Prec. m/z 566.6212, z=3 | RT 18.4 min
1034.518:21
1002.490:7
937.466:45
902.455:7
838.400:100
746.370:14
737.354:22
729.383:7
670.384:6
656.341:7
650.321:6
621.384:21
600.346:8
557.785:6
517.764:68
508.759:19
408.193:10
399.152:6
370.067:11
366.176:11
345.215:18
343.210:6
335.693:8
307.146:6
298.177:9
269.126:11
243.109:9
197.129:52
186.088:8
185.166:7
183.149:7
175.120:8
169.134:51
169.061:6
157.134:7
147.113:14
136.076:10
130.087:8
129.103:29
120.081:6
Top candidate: no reliable match
Measured neutral mass: 1696.842 Da

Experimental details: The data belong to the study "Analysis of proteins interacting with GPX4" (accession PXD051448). Taxon: Homo sapiens. The sample: strain: A375; material: cell lysate; genotype: empty vector; extract: anti-Flag immunoprecipitation. The protein sample was treated with trypsin for digestion. Instrument: LTQ Orbitrap, HCD.